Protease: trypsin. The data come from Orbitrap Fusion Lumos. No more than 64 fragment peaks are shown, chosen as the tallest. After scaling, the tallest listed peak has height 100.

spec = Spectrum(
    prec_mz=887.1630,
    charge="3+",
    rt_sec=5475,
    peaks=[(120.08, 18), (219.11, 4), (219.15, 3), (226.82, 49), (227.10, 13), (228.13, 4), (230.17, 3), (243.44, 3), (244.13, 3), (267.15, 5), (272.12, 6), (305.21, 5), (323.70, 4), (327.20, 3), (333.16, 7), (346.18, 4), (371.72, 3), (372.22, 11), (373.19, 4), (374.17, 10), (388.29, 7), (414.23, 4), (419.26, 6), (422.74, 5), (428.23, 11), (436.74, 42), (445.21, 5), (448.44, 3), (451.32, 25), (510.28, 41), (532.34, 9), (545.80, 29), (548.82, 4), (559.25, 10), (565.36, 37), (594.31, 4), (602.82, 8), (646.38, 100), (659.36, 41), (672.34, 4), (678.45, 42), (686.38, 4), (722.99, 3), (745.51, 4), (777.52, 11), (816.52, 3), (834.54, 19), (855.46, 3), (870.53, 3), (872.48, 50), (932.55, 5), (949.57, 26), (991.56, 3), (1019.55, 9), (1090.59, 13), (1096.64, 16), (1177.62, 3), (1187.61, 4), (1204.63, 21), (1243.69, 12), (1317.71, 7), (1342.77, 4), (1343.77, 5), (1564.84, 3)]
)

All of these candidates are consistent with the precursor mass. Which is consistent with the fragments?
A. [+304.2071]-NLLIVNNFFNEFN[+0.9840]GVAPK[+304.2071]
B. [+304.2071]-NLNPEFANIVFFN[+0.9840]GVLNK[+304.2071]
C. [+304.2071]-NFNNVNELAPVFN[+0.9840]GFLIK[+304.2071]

The answer is B. Matching the b and y ions to the spectrum gives 3 for A, 18 for B and 2 for C.

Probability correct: 99%
Peaks accounted for: 120.08 is imm F, 219.11 is internal FA, 227.10 is internal PE, 228.13 is internal LN, 272.12 is internal N[+0.9840]GV, 305.21 is intact tag, 327.20 is internal NIV, 333.16 is internal FAN, 374.17 is internal PEF, 419.26 is b1, 445.21 is internal PEFA, 451.32 is y1, 532.34 is b2, 548.82 is y7^2, 559.25 is internal PEFAN, 565.36 is y2, 646.38 is b3, 672.34 is internal PEFANI, 678.45 is y3, 777.52 is y4, 834.54 is y5, 855.46 is b5-NH3, 872.48 is b5, 949.57 is y6, 991.56 is a6, 1019.55 is b6, 1090.59 is b7, 1096.64 is y7, 1187.61 is b8-NH3, 1204.63 is b8, 1243.69 is y8, 1317.71 is b9, 1342.77 is y9, 1343.77 is y9 M+1